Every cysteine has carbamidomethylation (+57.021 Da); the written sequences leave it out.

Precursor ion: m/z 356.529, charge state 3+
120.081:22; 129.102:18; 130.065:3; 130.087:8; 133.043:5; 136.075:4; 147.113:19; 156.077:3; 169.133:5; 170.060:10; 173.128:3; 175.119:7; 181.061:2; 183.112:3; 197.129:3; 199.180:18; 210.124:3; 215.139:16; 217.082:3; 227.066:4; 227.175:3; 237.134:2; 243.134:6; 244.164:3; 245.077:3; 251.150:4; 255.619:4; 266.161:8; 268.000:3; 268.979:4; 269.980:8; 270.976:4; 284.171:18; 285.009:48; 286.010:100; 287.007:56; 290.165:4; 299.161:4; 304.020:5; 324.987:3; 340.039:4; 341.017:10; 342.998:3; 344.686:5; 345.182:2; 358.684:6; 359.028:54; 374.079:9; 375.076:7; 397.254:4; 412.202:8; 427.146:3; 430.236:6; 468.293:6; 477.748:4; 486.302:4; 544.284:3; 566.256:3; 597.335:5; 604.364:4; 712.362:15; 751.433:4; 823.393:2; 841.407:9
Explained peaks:
129.102  y1-H2O
130.087  y1-NH3
147.113  y1
199.180  a2
227.175  b2
266.161  y2-H2O
284.171  y2
290.165  y5-H2O++
397.254  y3
412.202  y7-H2O++
468.293  y4
477.748  y8++
597.335  y5
712.362  y6
823.393  y7-H2O
841.407  y7
Putative peptide: LLEN(+0.98)EAIHK (confidence 0.99)
Elemental formula: C47H78N12O16
Theoretical neutral mass: 1066.5659 Da
Intensity explained: 24%
Backbone bonds with an ion: 8 of 8
Measured neutral mass: 1066.565 Da

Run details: This one is from Dicentrarchus labrax. Experimental condition: material: blood serum. The peptides come from proteins digested with trypsin. Which instrument? Orbitrap Exploris 480.